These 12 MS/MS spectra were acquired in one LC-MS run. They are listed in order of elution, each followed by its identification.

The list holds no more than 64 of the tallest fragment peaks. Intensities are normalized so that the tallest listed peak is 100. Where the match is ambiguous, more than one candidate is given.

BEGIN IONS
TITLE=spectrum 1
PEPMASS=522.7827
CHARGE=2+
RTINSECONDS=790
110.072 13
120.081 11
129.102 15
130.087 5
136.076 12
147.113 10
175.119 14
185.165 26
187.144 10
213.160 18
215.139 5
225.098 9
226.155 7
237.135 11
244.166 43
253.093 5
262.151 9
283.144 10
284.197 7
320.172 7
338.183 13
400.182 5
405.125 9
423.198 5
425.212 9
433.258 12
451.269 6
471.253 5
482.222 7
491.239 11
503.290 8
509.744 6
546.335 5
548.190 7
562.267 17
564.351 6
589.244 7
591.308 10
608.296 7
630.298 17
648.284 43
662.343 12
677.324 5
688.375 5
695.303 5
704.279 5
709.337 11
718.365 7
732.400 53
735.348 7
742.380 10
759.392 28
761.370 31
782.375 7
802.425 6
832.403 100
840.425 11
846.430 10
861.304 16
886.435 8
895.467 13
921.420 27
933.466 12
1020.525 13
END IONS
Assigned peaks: 147.113 is y1 +K; 244.166 is y2 +P; 648.284 is y6; 761.370 is y7 +I; 832.403 is y8 +A; 213.160 is b2 +VI; 284.197 is b3 +A; 129.102 is y1-H2O; 130.087 is y1-NH3; 226.155 is y2-H2O; 185.165 is a2; 405.125 is int SSDD
Hits:
  VIAISSDDPK [very strong]
Modifications: none | Molecular formula: C45H77N11O17 | Explained intensity: 36%

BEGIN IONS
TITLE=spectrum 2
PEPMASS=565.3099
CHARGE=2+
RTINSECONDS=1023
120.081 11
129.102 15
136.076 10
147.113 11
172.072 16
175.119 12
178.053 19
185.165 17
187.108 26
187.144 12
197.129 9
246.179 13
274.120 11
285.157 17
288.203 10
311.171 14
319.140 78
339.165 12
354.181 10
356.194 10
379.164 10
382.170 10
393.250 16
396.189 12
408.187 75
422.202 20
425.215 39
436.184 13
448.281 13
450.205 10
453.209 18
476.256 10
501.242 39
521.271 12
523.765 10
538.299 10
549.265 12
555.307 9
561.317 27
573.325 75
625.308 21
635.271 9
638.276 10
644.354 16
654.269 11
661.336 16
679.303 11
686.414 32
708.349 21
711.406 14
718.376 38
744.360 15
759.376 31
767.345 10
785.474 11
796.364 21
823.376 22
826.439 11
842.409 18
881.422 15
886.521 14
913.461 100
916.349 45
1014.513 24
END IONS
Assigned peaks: 147.113 is y1 +K; 573.325 is y5; 686.414 is y6 +L; 785.474 is y7 +V; 886.521 is y8 +T; 129.102 is y1-H2O; 555.307 is y5-H2O
Hits:
  NETVLPTVEK [strong]
Modifications: none | Molecular formula: C49H84N12O18 | Explained intensity: 13%

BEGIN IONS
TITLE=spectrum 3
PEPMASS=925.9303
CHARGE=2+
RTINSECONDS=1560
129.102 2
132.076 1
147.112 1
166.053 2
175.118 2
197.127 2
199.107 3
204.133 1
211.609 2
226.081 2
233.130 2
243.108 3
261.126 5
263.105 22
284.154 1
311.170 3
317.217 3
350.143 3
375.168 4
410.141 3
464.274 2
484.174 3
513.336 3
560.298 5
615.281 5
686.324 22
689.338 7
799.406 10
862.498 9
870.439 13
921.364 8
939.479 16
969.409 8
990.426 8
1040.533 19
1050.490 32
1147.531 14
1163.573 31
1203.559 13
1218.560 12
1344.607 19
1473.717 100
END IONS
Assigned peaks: 147.112 is y1 +K; 317.217 is y3 +GL; 560.298 is y5 +EN; 689.338 is y6 +E; 939.479 is y8 +HL; 1040.533 is y9 +T; 243.108 is b2 +NQ; 129.102 is y1-H2O; 226.081 is b2-NH3
Hits:
  NQEEFYTHLEENGLK [strong]
Modifications: none | Molecular formula: C81H119N21O29 | Explained intensity: 14%

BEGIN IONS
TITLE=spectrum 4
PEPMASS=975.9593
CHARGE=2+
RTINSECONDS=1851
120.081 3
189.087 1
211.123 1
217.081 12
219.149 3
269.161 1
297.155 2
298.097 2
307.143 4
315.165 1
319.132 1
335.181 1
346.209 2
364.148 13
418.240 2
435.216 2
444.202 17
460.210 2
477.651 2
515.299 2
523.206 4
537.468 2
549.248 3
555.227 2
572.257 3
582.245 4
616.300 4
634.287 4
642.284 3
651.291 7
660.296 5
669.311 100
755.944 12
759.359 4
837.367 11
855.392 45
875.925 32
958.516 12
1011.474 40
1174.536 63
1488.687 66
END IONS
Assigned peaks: 307.143 is y2 +C(+57.02)K; 444.202 is y3 +H; 572.257 is y4 +Q; 669.311 is y5 +P; 855.392 is y6 +W; 1011.474 is y8 +GV; 1174.536 is y9 +Y; 1488.687 is y13; 217.081 is b2 +SE; 364.148 is b3 +F; 555.227 is y4-NH3; 660.296 is b7-H2O; 759.359 is b8-H2O; 189.087 is a2; 298.097 is int HC(+57.02); 315.165 is int VGGT; 523.206 is int PQHC(+57.02); 120.081 is Imm-F
Hits:
  SEFVGGTVYGVWPQHC(+57.02)K [very strong]
Modifications: carbamidomethylation on C16 | Molecular formula: C89H127N23O25S | Explained intensity: 77%

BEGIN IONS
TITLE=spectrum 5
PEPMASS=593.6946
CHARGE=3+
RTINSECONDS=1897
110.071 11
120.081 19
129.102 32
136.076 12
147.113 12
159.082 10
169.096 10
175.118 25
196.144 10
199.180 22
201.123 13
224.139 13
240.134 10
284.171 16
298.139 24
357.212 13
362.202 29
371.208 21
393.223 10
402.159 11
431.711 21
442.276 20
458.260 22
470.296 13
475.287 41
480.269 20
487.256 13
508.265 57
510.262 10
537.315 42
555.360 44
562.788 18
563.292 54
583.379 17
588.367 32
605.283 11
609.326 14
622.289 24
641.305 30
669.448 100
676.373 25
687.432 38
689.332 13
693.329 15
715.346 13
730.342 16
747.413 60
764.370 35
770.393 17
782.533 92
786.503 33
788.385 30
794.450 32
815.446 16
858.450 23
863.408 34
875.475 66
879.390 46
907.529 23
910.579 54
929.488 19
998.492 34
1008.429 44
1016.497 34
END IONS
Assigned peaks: 147.113 is y1 +K; 362.202 is y4 +GTG; 475.287 is y5 +L; 588.367 is y6 +I; 687.432 is y7 +V; 786.503 is y8 +V; 583.379 is b5; 129.102 is y1-H2O; 458.260 is y5-NH3; 199.180 is a2
Hits:
  LLEKVPNAQVVILGTGK [strong]
Modifications: none | Molecular formula: C81H143N21O23 | Explained intensity: 16%

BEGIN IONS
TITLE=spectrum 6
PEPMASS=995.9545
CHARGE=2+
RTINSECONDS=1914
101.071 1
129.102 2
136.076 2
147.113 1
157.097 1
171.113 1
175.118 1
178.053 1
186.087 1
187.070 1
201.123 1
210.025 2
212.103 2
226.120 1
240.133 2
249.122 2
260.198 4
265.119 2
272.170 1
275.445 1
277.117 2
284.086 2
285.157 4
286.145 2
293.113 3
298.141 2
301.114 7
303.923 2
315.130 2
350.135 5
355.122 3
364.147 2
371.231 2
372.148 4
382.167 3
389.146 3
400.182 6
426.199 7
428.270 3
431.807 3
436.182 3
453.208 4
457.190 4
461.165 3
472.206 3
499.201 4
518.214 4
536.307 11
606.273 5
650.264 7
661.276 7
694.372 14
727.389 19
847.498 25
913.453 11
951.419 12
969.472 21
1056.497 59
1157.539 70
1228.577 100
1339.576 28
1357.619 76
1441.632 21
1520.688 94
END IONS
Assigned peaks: 147.113 is y1 +K; 260.198 is y2 +L; 536.307 is y4 +FE; 694.372 is y6 +GT; 969.472 is y9 +GSM; 1056.497 is y10 +S; 1157.539 is y11 +T; 1228.577 is y12 +A; 1357.619 is y13 +E; 1520.688 is y14 +Y; 157.097 is b2 +VG; 285.157 is b3 +Q; 400.182 is b4 +D; 371.231 is y3-H2O; 606.273 is y12-NH3^2; 382.167 is b4-H2O; 453.208 is b5-H2O; 129.102 is a2; 186.087 is int GQ; 187.070 is int DA; 249.122 is int TF; 265.119 is int YE-CO; 277.117 is int FE; 293.113 is int YE; 301.114 is int GQD; 315.130 is int QDA; 350.135 is int DAY; 364.147 is int AYE; 372.148 is int GQDA; 101.071 is Imm-Q; 136.076 is Imm-Y
Hits:
  VGQDAYEATSGSMGTFELK [very strong]
Modifications: none | Molecular formula: C85H131N21O32S | Explained intensity: 73%

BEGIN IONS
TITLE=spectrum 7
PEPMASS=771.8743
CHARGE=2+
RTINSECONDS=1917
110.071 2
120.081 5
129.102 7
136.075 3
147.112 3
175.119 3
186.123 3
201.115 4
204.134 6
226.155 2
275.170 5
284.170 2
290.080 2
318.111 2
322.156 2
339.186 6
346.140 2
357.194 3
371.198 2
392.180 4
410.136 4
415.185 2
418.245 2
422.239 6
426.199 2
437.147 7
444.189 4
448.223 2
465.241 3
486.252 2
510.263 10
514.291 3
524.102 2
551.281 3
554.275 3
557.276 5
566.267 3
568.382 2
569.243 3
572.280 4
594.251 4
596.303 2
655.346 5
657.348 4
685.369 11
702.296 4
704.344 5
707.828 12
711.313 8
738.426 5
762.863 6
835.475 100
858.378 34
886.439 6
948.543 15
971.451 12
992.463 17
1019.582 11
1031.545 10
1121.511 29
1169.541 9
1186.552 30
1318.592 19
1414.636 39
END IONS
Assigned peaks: 147.112 is y1 +K; 204.134 is y2 +G; 275.170 is y3 +A; 422.239 is y4 +F; 551.281 is y5 +E; 711.313 is y6 +C(+57.02); 858.378 is y7 +F; 971.451 is y8 +I; 1186.552 is y10 +SQ; 1414.636 is y12 +PM; 707.828 is y12^2; 226.155 is b2 +KP; 357.194 is b3 +M; 572.280 is b5 +SQ; 685.369 is b6 +I; 992.463 is b8 +FC(+57.02); 1121.511 is b9 +E; 129.102 is y1-H2O; 186.123 is y2-H2O; 339.186 is b3-H2O; 554.275 is b5-H2O; 762.863 is precursor-H2O^2; 290.080 is int C(+57.02)E; 437.147 is int FC(+57.02)E; 444.189 is int PMSQ; 557.276 is int PMSQI; 704.344 is int PMSQIF; 120.081 is Imm-F
Hits:
  KPMSQIFC(+57.02)EFAGK [very strong]
Modifications: carbamidomethylation on C8 | Molecular formula: C69H107N17O19S2 | Explained intensity: 51%

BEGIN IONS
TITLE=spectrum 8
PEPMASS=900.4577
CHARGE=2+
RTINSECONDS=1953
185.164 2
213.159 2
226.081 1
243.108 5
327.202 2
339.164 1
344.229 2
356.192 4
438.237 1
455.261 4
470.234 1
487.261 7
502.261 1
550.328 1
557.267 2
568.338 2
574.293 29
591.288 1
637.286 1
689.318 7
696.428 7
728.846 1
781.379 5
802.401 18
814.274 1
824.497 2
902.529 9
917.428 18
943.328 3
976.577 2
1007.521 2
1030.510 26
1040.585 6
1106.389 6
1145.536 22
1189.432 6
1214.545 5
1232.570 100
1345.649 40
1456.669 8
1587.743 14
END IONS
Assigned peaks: 487.261 is y5; 574.293 is y6 +S; 689.318 is y7 +D; 802.401 is y8 +L; 917.428 is y9 +D; 1030.510 is y10 +L; 1145.536 is y11 +D; 1232.570 is y12 +S; 1345.649 is y13 +L; 1587.743 is y15 +NQ; 213.159 is b2 +VI; 327.202 is b3 +N; 455.261 is b4 +Q; 568.338 is b5 +L; 470.234 is y5-NH3; 557.267 is y6-NH3; 1456.669 is y14-NH3; 728.846 is y14-NH3^2; 438.237 is b4-NH3; 550.328 is b5-H2O; 185.164 is a2; 243.108 is int NQ; 356.192 is int INQ
Hits:
  VINQLSDLDLDSPGASR [very strong]
Modifications: none | Molecular formula: C75H126N22O29 | Explained intensity: 84%

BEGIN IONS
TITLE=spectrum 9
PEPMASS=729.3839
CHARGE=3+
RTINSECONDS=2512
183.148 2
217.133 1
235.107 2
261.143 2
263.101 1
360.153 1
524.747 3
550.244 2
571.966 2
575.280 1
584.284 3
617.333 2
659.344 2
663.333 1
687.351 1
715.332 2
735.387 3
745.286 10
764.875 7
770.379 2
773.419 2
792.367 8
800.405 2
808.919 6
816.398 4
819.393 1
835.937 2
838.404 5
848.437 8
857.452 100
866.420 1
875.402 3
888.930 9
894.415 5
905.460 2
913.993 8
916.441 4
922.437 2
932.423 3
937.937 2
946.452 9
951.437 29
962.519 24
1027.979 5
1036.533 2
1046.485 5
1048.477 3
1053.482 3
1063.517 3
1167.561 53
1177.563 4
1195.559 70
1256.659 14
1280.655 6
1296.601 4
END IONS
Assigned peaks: 617.333 is y5; 1256.659 is y11; 735.387 is y13^2 +GR; 808.919 is y14^2 +F; 857.452 is y15^2 +P; 913.993 is y16^2 +L; 962.519 is y17^2 +P; 263.101 is b2 +DF; 360.153 is b3 +P; 800.405 is y14-NH3^2; 235.107 is a2
Hits:
  DFPLPFGRPLTAQESQVQR [strong]
Modifications: none | Molecular formula: C98H152N28O29 | Explained intensity: 35%

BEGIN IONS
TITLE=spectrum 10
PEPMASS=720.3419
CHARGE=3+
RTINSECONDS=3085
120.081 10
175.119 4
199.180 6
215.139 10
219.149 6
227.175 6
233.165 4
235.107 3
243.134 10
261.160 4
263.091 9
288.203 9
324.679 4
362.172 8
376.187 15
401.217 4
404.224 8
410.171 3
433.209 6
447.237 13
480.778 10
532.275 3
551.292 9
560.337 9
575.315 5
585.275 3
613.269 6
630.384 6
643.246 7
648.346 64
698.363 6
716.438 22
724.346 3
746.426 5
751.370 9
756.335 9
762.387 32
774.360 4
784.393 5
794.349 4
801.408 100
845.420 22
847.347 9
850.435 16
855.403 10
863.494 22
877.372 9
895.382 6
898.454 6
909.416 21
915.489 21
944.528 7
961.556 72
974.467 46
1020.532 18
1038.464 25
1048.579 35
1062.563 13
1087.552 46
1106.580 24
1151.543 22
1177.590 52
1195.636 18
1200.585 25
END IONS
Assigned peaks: 175.119 is y1 +R; 404.224 is y3 +TQ; 551.292 is y4 +F; 648.346 is y5 +P; 324.679 is y5^2; 762.387 is y6 +N; 909.416 is y7 +M(+15.99); 1038.464 is y8 +E; 1151.543 is y9 +L; 362.172 is b3 +VFD; 433.209 is b4 +A; 532.275 is b5 +V; 794.349 is b7 +DM(+15.99); 895.382 is b8 +T; 845.420 is y7-CH4SO; 974.467 is y8-CH4SO; 1087.552 is y9-CH4SO; 855.403 is y14-NH3^2; 877.372 is b8-H2O; 219.149 is a2; 120.081 is Imm-F
Hits:
  VFDAVDM(+15.99)TLLEM(+15.99)NPFTQR [very strong]
Modifications: oxidation on M7 and oxidation on M12 | Molecular formula: C94H147N23O31S2 | Explained intensity: 36%

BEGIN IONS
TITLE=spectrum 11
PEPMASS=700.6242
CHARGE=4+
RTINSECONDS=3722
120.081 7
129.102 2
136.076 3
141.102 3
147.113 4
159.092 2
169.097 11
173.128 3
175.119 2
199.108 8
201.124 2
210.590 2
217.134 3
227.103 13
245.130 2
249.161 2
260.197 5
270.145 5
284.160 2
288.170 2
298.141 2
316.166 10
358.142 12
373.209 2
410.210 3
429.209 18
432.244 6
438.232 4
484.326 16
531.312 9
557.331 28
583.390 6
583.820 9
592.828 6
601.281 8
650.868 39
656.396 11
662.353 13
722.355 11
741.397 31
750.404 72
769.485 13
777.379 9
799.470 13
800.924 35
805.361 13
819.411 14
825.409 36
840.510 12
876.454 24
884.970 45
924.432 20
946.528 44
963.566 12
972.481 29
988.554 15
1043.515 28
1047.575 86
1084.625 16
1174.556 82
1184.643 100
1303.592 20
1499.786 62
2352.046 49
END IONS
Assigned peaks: 175.119 is y1 +R; 484.326 is y4 +PVL; 583.390 is y5 +V; 799.470 is y7 +SE; 946.528 is y8 +F; 1047.575 is y9 +T; 1184.643 is y10 +H; 592.828 is y10^2; 1499.786 is y13 +PAF; 750.404 is y13^2; 800.924 is y14^2 +T; 884.970 is y16^2 +PA; 805.361 is b7; 583.820 is y10-H2O^2; 741.397 is y13-H2O^2; 876.454 is y16-NH3^2; 601.281 is b6-H2O; 777.379 is a7; 141.102 is int PA-CO; 169.097 is int PA; 173.128 is int SL-CO; 199.108 is int TP; 201.124 is int SL; 270.145 is int PAT; 316.166 is int PAF; 429.209 is int LEW; 438.232 is int PATPA; 120.081 is Imm-F; 159.092 is Imm-W
Hits:
  TSTSLEWLLPATPAFHTFSEVPVLR [strong]
Modifications: none | Molecular formula: C131H199N31O37 | Explained intensity: 55%

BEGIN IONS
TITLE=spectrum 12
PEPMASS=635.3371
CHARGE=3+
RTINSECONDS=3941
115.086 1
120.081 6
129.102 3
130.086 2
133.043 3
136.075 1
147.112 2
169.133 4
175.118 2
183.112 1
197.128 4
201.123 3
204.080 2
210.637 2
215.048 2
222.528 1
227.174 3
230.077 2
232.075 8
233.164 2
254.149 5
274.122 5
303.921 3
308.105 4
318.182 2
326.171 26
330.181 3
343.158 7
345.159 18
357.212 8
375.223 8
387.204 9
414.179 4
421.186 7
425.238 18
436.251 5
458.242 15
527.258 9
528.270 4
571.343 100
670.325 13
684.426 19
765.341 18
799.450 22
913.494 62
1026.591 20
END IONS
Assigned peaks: 147.112 is y1 +K; 375.223 is y3 +EV; 571.343 is y5 +PV; 684.426 is y6 +L; 799.450 is y7 +D; 913.494 is y8 +N; 1026.591 is y9 +L; 232.075 is b2 +AC(+57.02); 345.159 is b3 +L; 458.242 is b4 +L; 765.341 is b6 +FC(+57.02); 129.102 is y1-H2O; 130.086 is y1-NH3; 357.212 is y3-H2O; 204.080 is a2; 169.133 is int PV-CO; 197.128 is int PV; 227.174 is int LL; 230.077 is int ND; 274.122 is int C(+57.02)L; 308.105 is int FC(+57.02); 326.171 is int DLP; 343.158 is int LND; 387.204 is int C(+57.02)LL; 421.186 is int LFC(+57.02); 425.238 is int DLPV; 120.081 is Imm-F; 133.043 is Imm-C(cam)
Hits:
  AC(+57.02)LLFC(+57.02)LLNDLPVEVK [very strong]
Modifications: carbamidomethylation on C2 and carbamidomethylation on C6 | Molecular formula: C86H142N20O24S2 | Explained intensity: 87%

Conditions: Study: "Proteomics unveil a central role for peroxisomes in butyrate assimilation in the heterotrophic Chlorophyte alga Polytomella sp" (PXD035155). The material is from Polytomella sp. SAG 198.80. Total cell proteins stacked in 12% SDS-PAGE, in-gel trypsin digestion; nanoLC-MS/MS on Ultimate 3000 RSLCnano with C18 column (80 min gradient) and Q Exactive HF; label-free MS1 quantification. Sample conditions: strain: SAG 198.80; material: cells; medium: HBP medium with butyrate (1 gC/L); time: exponential growth phase. Digestion: trypsin. Instrument for these spectra: Q Exactive HF.